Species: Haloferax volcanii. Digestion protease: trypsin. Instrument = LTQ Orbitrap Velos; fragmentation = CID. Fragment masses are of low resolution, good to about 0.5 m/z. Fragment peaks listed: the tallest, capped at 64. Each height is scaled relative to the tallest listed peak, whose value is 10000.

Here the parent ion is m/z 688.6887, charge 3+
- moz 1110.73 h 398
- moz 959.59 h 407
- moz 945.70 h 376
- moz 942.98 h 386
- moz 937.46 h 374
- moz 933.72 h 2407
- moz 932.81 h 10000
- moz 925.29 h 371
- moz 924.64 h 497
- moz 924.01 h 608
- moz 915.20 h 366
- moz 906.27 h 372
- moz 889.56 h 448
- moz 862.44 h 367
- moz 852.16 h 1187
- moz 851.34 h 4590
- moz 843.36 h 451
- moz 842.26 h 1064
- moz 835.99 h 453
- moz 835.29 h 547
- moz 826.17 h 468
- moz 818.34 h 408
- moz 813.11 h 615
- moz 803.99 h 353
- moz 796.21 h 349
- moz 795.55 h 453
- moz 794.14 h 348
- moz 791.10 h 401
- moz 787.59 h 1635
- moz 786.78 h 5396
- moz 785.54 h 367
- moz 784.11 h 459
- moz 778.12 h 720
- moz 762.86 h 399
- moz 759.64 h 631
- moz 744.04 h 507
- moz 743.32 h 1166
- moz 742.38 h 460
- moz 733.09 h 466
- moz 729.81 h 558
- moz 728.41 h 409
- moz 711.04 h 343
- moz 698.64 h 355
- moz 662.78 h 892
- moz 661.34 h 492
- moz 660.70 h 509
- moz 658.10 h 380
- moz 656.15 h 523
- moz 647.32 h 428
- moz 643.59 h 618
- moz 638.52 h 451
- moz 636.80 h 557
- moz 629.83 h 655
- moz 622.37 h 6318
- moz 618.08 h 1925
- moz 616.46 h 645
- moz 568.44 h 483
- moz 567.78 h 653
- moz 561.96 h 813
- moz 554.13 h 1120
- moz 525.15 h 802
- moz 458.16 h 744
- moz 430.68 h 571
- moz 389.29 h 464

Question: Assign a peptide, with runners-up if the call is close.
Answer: SLYESIHQFVGERETLR (confidence 99%)

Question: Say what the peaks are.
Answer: 389.29 is y3 | 554.13 is y9^2 | 618.08 is y10^2 | 622.37 is y15^3 or b11-H2O^2 | 743.32 is y12^2 | 786.78 is y13^2 | 851.34 is y14^2 | 932.81 is y15^2 | 959.59 is y8

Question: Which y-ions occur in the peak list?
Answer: y3, y8, y9, y10, y12, y13, y14 and y15.

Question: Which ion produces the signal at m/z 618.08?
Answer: The signal at m/z 618.08 is annotated y10^2: the last 10 residues (QFVGERETLR), charge 2+.

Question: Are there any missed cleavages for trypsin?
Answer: 1, on the C-terminal side of R13.

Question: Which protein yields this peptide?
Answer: Uncharacterized protein (JK351_12055, A0A8T5C3K6), residues 2 to 18 (shared; other genes: 1).